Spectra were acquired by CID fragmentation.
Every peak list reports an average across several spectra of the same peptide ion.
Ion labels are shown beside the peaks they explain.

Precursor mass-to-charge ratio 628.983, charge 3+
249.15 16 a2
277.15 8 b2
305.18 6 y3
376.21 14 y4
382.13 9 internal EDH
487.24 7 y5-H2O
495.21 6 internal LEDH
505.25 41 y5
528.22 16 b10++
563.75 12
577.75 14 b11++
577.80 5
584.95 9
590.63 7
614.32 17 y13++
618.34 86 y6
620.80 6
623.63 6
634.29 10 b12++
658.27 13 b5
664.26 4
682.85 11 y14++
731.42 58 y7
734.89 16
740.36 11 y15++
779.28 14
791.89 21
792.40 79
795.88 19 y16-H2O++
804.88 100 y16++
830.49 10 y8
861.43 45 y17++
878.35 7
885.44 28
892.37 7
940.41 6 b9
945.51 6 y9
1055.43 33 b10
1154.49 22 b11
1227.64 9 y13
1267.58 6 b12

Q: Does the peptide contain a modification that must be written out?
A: None.

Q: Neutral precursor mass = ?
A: With 1.00728 as the proton mass, (m/z − 1.00728) × 3 = 1883.927 Da.

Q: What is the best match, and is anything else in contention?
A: YLEDHPGGADVLLEATGK, probability 99%

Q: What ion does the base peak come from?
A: m/z 804.88 is y16++: the last 16 residues (EDHPGGADVLLEATGK), charge 2+.

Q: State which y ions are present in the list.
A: y3, y4, y5, y6, y7, y8, y9, y13, y14, y15, y16 and y17.

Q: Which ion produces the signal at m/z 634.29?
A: The ion b12++ accounts for m/z 634.29: the first 12 residues (YLEDHPGGADVL), charge 2+.

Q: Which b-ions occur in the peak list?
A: b2, b5, b9, b10, b11 and b12.